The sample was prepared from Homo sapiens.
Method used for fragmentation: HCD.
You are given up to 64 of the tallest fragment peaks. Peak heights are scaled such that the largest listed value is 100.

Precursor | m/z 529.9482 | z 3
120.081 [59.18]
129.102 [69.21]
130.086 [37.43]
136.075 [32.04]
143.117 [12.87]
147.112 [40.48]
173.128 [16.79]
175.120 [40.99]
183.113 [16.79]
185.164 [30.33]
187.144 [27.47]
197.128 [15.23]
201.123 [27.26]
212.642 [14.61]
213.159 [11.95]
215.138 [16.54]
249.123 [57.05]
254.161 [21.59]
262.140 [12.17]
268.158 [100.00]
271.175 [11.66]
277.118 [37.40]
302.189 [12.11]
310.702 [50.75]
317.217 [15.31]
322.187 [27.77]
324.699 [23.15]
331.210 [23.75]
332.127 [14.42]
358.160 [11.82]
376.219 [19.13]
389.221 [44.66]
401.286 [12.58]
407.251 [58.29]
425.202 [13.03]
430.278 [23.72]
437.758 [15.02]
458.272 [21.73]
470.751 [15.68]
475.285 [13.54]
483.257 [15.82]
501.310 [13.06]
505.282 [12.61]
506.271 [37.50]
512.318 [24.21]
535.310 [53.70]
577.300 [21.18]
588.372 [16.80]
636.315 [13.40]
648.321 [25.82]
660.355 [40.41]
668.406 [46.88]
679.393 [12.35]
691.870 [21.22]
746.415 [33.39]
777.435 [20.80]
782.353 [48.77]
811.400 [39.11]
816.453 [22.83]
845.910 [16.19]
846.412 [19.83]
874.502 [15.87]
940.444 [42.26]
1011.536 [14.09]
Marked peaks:
147.112,y1 +K
317.217,y3 +AV
577.300,y5 +ME
811.400,y7 +YA
940.444,y8 +E
407.251,b3 +RIH
535.310,b4 +Q
268.158,b4^2
324.699,b5^2 +I
777.435,b6 +E
389.221,b6^2
470.751,b7^2 +Y
1011.536,b8 +A
506.271,b8^2
636.315,b10^2 +ME
129.102,y1-H2O
130.086,y1-NH3
332.127,int(AME)
136.075,imm Y
Call: RIHQIEYAMEAVK
Confidence in the match: 99%
Modified residues: none; Chemical formula: C70H114N20O20S; Theoretical neutral mass: 1586.8239 Da; Error: -0.7 ppm; Bonds covered: 8 of 12; Protein: Proteasome subunit alpha type-1 (PSMA1, P25786); Order not shown by the fragments: R1-H3, M9-E10, A11-V12